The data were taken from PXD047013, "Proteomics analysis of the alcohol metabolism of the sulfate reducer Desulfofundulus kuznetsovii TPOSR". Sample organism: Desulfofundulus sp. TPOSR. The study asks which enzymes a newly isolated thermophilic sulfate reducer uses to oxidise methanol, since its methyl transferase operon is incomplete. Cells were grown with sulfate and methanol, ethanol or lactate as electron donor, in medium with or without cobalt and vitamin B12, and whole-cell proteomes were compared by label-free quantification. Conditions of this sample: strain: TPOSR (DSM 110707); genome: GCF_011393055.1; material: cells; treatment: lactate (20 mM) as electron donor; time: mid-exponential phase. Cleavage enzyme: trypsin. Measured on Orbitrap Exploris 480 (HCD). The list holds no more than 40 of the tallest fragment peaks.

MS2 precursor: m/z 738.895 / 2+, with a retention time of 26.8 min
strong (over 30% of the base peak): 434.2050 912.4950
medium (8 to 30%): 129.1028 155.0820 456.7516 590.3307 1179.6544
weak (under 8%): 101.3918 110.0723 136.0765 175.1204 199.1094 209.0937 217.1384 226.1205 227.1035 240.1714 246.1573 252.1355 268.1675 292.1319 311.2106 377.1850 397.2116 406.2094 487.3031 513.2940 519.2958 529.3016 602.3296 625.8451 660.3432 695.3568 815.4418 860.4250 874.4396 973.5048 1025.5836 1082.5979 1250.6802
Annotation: 155.0820 int PG | 175.1204 y1 | 199.1094 a2 | 209.0937 b2-H2O | 226.1205 int APG | 227.1035 b2 | 246.1573 y2 | 268.1675 int PGL | 377.1850 b4-H2O | 434.2050 b5-H2O | 456.7516 y9(2+) | 487.3031 y5 | 513.2940 y10(2+) | 590.3307 y12(2+) | 602.3296 y6 | 625.8451 y13(2+) | 815.4418 y8 | 912.4950 y9 | 1025.5836 y10 | 1082.5979 y11 | 1179.6544 y12
Best match: EPAPGLPNVDVAAAR [almost certain]
Chemical formula: C64H105N19O21 | Explained intensity: 74% | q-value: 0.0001 | Neutral mass: 1475.775 Da | Residues the ladder does not order: E1-P2, N8-V9, V11-A13
Apparently also in the isolation window: LGDM[+15.9949]ALEAMPGVEK, 2+, precursor 738.86. Ions: 529.3016 y5 | 660.3432 y6 | 860.4250 y8 | 973.5048 y9